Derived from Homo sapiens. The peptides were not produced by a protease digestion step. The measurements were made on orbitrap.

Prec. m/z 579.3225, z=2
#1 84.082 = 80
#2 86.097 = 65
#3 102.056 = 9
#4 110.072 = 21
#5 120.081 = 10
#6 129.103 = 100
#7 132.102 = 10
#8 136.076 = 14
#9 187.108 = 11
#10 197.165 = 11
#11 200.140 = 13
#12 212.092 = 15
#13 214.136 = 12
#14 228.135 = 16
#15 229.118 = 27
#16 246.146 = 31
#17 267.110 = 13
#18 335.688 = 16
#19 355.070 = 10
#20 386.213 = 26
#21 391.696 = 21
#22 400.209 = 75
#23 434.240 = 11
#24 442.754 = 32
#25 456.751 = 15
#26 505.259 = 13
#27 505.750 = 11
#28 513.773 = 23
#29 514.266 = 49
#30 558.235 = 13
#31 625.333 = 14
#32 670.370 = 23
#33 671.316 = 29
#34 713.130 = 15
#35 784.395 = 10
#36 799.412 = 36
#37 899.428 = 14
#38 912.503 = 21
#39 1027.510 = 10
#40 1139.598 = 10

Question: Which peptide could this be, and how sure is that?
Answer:
* KLYQHEINL	99%

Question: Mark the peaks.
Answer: immonium K-NH3 84.082, immonium L/I 86.097, immonium E 102.056, immonium H 110.072, y1 132.102, immonium Y 136.076, y2-H2O 228.135, y2-NH3 229.118, y2 246.146, internal-HE 267.110, b5++ 335.688, b6-NH3++ 391.696, b6++ 400.209, b7++ 456.751, b8-NH3++ 505.259, b8++ 513.773, internal-YQHE 558.235, y5 625.333, b5 670.370, b6 799.412, y7-NH3 899.428, b7 912.503

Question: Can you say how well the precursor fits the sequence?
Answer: A theoretical m/z of 579.3193 puts the error at +5.5 ppm.

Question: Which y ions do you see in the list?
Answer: y1, y2 and y5.